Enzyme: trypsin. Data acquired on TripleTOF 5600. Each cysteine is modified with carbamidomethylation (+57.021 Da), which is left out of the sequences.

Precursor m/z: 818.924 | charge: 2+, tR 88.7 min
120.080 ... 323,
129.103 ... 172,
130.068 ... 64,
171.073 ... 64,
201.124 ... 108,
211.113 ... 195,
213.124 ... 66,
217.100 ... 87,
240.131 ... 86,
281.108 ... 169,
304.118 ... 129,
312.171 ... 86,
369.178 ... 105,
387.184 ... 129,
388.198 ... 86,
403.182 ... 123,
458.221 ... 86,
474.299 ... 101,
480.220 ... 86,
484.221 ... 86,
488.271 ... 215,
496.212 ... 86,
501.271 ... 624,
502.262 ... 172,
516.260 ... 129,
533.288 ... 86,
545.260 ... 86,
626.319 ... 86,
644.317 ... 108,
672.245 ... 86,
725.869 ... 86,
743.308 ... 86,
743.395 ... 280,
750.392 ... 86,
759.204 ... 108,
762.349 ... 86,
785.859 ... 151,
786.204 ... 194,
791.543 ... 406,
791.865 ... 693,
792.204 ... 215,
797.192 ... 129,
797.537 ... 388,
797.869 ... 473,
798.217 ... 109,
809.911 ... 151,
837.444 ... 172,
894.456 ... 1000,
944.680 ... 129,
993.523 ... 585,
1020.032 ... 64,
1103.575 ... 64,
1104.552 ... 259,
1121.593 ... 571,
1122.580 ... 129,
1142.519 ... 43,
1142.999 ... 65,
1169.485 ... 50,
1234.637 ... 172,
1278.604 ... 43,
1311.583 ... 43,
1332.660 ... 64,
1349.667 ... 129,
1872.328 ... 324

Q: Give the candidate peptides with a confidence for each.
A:
  VSTDIQVGSFEDVLK: confident, 99%

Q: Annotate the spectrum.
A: immonium F 120.080, y1-H2O 129.103, b4 403.182, internal-TDIQ 458.221, y4 474.299, y9-H2O^2+ 488.271, b5 516.260, b6-H2O 626.319, b6 644.317, y13^2+ 725.869, b7 743.395, y6 750.392, parent-H2O^2+ 809.911, y7 837.444, y8 894.456, y9 993.523, y10-H2O 1103.575, y10-NH3 1104.552, y10 1121.593, b12 1278.604, y12-NH3 1332.660

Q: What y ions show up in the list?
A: y4, y6, y7, y8, y9, y10 and y13.